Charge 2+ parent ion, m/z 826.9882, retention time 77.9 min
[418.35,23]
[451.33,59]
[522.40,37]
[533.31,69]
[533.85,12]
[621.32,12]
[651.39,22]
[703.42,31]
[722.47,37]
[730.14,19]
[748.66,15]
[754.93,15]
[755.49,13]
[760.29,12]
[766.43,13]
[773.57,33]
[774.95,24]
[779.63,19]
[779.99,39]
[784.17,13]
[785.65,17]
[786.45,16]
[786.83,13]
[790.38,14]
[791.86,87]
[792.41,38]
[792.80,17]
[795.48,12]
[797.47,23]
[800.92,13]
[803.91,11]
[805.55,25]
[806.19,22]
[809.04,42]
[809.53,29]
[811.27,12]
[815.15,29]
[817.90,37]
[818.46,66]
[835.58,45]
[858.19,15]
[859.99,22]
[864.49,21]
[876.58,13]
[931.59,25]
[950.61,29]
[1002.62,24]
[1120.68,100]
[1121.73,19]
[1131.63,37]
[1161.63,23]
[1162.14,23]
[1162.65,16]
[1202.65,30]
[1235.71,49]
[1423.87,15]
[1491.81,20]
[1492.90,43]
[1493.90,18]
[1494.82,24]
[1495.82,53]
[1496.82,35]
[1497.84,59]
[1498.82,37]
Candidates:
* [TMTpro]-IDGIDLAEAK[TMTpro] | confident, 99%
Mods: a TMTpro tag on the N-terminus and a TMTpro tag on K10 | Theoretical neutral mass: 1651.9642 Da | Mass error: -1.4 ppm | Matched intensity: 37% | Backbone bonds with an ion: 8 of 9 | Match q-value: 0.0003 | Taxon: Streptomyces formicae | Residues the ladder does not order: G3-I4
Assigned peaks:
b1: 418.35
y1: 451.33
y2: 522.40
b2: 533.31
y3: 651.39
b4: 703.42
y4: 722.47
precursor-H2O^2+: 817.90
y5: 835.58
b6: 931.59
y6: 950.61
b7: 1002.62
y8: 1120.68
y8 isotope: 1121.73
b8: 1131.63
b9: 1202.65
y9: 1235.71

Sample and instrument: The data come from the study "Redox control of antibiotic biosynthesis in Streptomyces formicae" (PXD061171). The biological source of the sample is Streptomyces formicae. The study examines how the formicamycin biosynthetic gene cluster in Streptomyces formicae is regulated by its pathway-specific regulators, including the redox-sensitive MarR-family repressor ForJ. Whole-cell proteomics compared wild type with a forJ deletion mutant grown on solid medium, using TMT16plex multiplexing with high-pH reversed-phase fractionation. Experimental condition: material: whole-cell biomass; medium: SFM agar; time: 5 days growth. Proteins were subjected to digestion with trypsin. The instrument was Orbitrap Eclipse, and the fragmentation method was CID. Fragments were measured at unit resolution, so match them within 0.5 m/z.